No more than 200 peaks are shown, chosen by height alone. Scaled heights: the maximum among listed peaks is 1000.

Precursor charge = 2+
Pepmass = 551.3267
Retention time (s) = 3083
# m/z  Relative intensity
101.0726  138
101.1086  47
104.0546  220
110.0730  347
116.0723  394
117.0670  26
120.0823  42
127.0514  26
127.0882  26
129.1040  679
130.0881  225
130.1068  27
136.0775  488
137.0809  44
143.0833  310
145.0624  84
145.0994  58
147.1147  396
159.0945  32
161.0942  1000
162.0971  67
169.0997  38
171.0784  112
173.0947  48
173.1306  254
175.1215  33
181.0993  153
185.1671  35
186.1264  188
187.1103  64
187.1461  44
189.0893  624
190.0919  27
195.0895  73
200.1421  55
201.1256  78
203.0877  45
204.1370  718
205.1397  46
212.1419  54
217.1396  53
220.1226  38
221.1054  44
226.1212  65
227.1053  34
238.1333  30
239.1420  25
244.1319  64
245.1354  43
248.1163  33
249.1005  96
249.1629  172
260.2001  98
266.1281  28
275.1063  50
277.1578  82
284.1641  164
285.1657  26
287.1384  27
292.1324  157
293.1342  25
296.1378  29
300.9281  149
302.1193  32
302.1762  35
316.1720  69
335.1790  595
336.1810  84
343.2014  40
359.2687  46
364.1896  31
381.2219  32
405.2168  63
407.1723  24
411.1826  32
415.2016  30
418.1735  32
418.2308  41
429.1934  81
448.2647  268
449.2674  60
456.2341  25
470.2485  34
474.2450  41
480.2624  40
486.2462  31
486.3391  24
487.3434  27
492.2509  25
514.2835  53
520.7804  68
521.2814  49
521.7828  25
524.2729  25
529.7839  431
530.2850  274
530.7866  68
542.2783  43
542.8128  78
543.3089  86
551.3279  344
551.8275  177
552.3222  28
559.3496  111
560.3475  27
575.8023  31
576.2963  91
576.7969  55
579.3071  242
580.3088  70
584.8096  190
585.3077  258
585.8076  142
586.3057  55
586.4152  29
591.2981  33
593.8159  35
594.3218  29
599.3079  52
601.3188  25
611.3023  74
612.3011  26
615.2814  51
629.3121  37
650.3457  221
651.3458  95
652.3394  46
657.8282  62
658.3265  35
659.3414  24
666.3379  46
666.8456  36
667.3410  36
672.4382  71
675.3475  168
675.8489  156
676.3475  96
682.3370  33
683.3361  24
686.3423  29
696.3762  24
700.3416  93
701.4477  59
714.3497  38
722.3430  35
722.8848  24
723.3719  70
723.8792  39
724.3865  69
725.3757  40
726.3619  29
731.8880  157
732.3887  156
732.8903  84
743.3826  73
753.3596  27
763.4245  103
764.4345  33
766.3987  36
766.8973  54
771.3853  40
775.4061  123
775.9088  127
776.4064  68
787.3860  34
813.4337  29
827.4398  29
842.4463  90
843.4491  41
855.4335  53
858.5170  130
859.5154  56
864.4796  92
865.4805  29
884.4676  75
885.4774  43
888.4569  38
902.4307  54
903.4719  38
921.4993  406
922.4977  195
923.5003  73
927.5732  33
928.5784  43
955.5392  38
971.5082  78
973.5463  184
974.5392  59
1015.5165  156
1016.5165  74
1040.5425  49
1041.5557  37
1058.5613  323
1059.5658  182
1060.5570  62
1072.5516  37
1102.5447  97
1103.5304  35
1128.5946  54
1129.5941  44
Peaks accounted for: 129.1040 y(1)-H2O, 147.1147 y(1), 551.3279 p 2+, 130.0881 y(1)-NH3, 973.5463 y(8), 551.8275 p 2+ isotope, 858.5170 y(7), 559.3496 y(5), 260.2001 y(2), 842.4463 b(7), 542.8128 p-NH3 2+, 743.3826 b(6), 672.4382 y(6), 226.1212 b(2)-H2O, 244.1319 b(2), 859.5154 y(7) isotope, 101.1086 a(1), 359.2687 y(3), 843.4491 b(7) isotope, 725.3757 b(6)-H2O, 955.5392 b(8), 227.1053 b(2)-NH3, 159.0945 Imm-W, 726.3619 b(6)-NH3, 130.1068 y(1)-H2O isotope
Peptide: KDWLAEVIK [90%]
Mods: none
Formula: C52H84N12O14
Explained intensity: 16%
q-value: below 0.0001
Residues the ladder does not order: A5-E6
Looks chimeric with: TSLYQHGTLAMLMGK, 3+, precursor 550.95. Ions: 189.0893 b(2), 204.1370 y(2), 302.1762 b(3), 335.1790 y(3), 448.2647 y(4), 579.3071 y(5), 650.3457 y(6), 763.4245 y(7), 787.3860 b(7), 864.4796 y(8), 921.4993 y(9), 1058.5613 y(10), 1072.5516 b(10)

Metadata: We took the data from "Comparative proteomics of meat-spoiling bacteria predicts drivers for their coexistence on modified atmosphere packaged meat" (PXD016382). Conditions of this sample: material: bacterial cells; medium: meat simulation medium; time: exponential growth phase. Digestion of the proteins employed trypsin. Instrument and fragmentation method: Q Exactive HF-X, HCD.